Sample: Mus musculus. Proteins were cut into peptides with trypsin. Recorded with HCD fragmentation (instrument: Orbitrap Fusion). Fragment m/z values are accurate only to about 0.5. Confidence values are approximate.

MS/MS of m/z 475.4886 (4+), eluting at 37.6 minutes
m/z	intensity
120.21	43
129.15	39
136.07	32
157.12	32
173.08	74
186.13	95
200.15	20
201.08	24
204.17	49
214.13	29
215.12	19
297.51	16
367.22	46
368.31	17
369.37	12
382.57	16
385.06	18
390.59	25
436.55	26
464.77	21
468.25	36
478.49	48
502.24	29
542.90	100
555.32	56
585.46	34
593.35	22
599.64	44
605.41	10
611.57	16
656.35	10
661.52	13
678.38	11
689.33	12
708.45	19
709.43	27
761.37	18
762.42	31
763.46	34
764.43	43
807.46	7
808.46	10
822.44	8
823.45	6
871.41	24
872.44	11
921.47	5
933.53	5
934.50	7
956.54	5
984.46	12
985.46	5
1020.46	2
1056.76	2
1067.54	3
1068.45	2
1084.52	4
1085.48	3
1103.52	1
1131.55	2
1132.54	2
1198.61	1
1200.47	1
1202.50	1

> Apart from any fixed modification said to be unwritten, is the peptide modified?
Yes, namely oxidation on M8.

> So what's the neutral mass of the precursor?
Mass (neutral) 1897.925 Da, computed as (m/z − 1.00728) × 4.

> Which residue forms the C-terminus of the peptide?
Residue: lysine (K).

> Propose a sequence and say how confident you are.
NVTKDHIM[+15.9949]EIFSTYGK (99%)

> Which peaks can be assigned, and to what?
{"204.17": "y2", "367.22": "y3", "468.25": "y4", "555.32": "y5", "214.13": "b2", "808.46": "b7", "478.49": "b8 2+", "1084.52": "b9", "542.90": "b9 2+", "599.64": "b10 2+", "129.15": "y1-H2O", "678.38": "b6-NH3", "1067.54": "b9-NH3", "186.13": "a2 or y2-H2O", "120.21": "immonium F", "136.07": "immonium Y", "368.31": "y3 13C", "1085.48": "b9 13C"}

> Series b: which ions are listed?
b2, b7, b8, b9 and b10.

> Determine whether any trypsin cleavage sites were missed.
1; cleavage was missed after K4.

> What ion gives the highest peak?
The ion b9 2+ accounts for m/z 542.90: the first 9 residues (NVTKDHIME), charge 2+.

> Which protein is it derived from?
RNA-binding protein with serine-rich domain 1 (Rnps1, Q99M28), residues 171 to 186.